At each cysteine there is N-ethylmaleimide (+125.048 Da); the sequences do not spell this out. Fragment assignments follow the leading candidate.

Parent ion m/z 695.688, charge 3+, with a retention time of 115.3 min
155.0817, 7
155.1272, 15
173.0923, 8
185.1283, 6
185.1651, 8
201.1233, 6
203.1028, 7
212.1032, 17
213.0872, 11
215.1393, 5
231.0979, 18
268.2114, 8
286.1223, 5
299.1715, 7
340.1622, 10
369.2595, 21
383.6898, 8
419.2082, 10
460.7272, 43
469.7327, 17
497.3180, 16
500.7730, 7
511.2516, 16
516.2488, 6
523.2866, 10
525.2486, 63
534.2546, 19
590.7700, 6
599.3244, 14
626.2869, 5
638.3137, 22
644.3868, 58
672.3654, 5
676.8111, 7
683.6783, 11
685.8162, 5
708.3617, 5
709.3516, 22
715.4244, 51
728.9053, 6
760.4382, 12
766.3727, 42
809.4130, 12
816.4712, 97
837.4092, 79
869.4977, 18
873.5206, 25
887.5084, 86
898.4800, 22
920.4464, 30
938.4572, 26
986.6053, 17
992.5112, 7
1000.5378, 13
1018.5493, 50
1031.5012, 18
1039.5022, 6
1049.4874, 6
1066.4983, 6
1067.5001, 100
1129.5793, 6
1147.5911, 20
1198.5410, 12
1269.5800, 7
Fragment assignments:
| m/z | ion |
|---|---|
| 155.1272 | y1+ +K[Label:13C(6)15N(2)] |
| 268.2114 | y2+ +L |
| 369.2595 | y3+ +T |
| 497.3180 | y4+ +Q |
| 644.3868 | y5+ +F |
| 715.4244 | y6+ +A |
| 816.4712 | y7+ +T |
| 887.5084 | y8+ +A |
| 1018.5493 | y9+ +M |
| 1147.5911 | y10+ +E |
| 523.2866 | b4+ |
| 638.3137 | b5+ +D |
| 709.3516 | b6+ +A |
| 766.3727 | b7+ +G |
| 383.6898 | b7++ |
| 837.4092 | b8+ +A |
| 419.2082 | b8++ |
| 938.4572 | b9+ +T |
| 469.7327 | b9++ |
| 1067.5001 | b10+ +E |
| 534.2546 | b10++ |
| 1198.5410 | b11+ +M |
| 1269.5800 | b12+ +A |
| 685.8162 | b13++ +T |
| 869.4977 | y8-H2O+ |
| 1000.5378 | y9-H2O+ |
| 500.7730 | y9-H2O++ |
| 1129.5793 | y10-H2O+ |
| 920.4464 | b9-H2O+ |
| 460.7272 | b9-H2O++ |
| 1049.4874 | b10-H2O+ |
| 525.2486 | b10-H2O++ |
| 590.7700 | b11-H2O++ |
| 626.2869 | b12-H2O++ |
| 676.8111 | b13-H2O++ |
| 809.4130 | a8+ |
| 1039.5022 | a10+ |
| 155.0817 | int AT-H2O |
| 173.0923 | int AT |
| 203.1028 | int TE-CO |
| 213.0872 | int TE-H2O |
| 215.1393 | int TL |
| 231.0979 | int TE |
Top candidate: NR[Label:13C(6)15N(4)]LEDAGATEMATAFQTLK[Label:13C(6)15N(2)]
Confidence: 99%
Mods: a heavy SILAC label on R2 and a heavy SILAC label on K19
Molecular formula: C75[13C]12H143N19[15N]6O31S
Monoisotopic mass: 2084.0327 Da
Share of listed intensity explained: 82%
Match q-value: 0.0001
Residues whose order the peaks leave open: N1-E4

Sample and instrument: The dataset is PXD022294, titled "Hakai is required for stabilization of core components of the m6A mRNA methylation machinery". Sample: Drosophila melanogaster. The sample: strain: S2R+; material: cells; silac mix: Hakai knockdown (heavy) vs lacZ control knockdown (light), forward. Proteolytic enzyme: trypsin. Fragmentation was carried out by HCD, with Q Exactive Plus as the instrument.